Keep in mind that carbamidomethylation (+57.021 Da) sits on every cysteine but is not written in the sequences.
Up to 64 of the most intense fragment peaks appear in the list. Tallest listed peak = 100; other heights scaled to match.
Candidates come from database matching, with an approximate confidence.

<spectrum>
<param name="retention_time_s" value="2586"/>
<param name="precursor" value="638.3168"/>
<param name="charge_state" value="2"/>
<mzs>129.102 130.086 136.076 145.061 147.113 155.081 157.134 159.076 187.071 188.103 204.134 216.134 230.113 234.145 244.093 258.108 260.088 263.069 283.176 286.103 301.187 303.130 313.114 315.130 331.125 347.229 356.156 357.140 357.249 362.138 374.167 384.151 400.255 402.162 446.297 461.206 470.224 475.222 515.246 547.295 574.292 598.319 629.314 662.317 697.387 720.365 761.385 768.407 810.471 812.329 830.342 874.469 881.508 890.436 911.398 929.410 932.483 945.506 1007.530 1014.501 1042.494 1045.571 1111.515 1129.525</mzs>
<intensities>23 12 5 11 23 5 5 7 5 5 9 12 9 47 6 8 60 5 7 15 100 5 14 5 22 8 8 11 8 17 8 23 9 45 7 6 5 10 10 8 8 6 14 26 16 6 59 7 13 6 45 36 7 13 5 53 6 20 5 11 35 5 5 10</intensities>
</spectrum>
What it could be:
1. ENERWDVISK (prob. 90%)
PTMs: none; Elemental formula: C55H86N16O19; Mass error: -5.1 ppm; Bond coverage: 5 of 9; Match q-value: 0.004; From protein: Asparagine--tRNA ligase, cytoplasmic (Nars1, Q8BP47); Taxon: Mus musculus; Observed mass: 1274.619 Da
Ions assigned:
y1 +K	147.11
y2 +S	234.15
y3 +I	347.23
y4 +V	446.30
b2 +EN	244.09
b6	830.34
b7 +V	929.41
b8 +I	1042.49
b9 +S	1129.53
y1-H2O	129.10
y1-NH3	130.09
y2-H2O	216.13
b6-H2O	812.33
b7-H2O	911.40
b9-H2O	1111.52
a8	1014.50
prec-H2O++	629.31
Further peaks fit a co-eluting peptide: SGDAAIVDM[+15.9949]VPGK, charge 2, m/z 638.32; its peaks: b2 145.06, y2 204.13, b3 260.09, y3 301.19, b4 331.13, y4 400.26, b5 402.16, b6 515.25, y6 662.32, y7 761.39, y8 874.47, y9 945.51

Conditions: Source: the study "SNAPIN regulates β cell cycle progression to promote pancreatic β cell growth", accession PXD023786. The biological material was derived from Mus musculus. Digestion: trypsin. Instrument used: Orbitrap Fusion Lumos. Fragmentation used: HCD.